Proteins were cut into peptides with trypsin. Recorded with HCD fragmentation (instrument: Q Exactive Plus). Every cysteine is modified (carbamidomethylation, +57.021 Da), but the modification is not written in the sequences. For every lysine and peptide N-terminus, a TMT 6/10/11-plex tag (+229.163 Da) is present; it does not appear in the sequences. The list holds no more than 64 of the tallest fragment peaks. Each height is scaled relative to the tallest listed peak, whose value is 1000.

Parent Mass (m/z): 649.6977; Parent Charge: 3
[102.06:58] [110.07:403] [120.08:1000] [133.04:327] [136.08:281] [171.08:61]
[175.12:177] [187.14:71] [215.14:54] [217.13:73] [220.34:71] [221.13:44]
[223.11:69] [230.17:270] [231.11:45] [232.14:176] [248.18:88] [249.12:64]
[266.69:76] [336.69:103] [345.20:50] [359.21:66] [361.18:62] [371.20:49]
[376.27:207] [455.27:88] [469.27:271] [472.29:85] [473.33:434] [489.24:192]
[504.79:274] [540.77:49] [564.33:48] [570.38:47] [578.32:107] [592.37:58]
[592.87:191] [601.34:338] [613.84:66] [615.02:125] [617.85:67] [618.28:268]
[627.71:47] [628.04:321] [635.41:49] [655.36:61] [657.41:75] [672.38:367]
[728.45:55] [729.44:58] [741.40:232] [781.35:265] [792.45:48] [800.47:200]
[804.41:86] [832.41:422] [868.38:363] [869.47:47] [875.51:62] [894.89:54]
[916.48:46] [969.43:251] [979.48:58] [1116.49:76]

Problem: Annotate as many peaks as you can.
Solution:
376.27 y1 +K
473.33 y2 +P
792.45 y5 +ATM(+15.99)
729.44 b5
800.47 b6 +A
469.27 b7^2+ +H
504.79 b8^2+ +A
578.32 b9^2+ +F
613.84 b10^2+ +A
728.45 y5-CH4SO
875.51 y6-CH4SO
655.36 b11-H2O^2+
102.06 imm(E)
110.07 imm(H)
120.08 imm(F)
230.17 intact tag

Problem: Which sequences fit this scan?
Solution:
  GLVETAHAFATM(+15.99)PK - 99%